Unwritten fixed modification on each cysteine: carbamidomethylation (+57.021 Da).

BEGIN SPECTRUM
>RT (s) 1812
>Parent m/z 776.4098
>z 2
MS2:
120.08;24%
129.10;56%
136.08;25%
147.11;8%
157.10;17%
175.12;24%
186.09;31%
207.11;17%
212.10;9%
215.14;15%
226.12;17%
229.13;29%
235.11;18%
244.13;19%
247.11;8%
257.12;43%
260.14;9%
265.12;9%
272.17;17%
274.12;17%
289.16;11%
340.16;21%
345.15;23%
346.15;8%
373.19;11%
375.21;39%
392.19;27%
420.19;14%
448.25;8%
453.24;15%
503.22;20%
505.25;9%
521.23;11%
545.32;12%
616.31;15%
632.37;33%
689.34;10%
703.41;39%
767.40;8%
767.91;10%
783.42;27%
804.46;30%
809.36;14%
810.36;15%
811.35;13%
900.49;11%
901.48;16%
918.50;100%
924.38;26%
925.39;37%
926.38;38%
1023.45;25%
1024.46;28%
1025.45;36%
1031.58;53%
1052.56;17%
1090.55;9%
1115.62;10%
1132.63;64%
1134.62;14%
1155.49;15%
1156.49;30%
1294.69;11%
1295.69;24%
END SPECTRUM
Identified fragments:
175.12 y1
632.37 y6
703.41 y7
804.46 y8
918.50 y9
1031.58 y10
1132.63 y11
1295.69 y12
186.09 b3
257.12 b4
420.19 b5
521.23 b6
900.49 y9-H2O
901.48 y9-NH3
503.22 b6-H2O
616.31 b7-H2O
229.13 a4
392.19 a5
767.40 precursor-H2O++
207.11 int(AY-CO)
235.11 int(AY)
247.11 int(YT-H2O)
265.12 int(YT)
136.08 immonium Y
767.91 precursor-H2O++ 13C
Candidates:
1) AGGAYTLNTASAVTVR (confidence 99%)
Modifications: none; Mass error: -0.1 ppm; Matched intensity: 48%; Cleavages seen: 9 of 15; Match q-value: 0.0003; Residues whose order the peaks leave open: A1-G3, S11-V15

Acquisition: Origin (species): Musa AAB Group. Peptides were generated by digestion with trypsin. Note that the instrument was Q Exactive.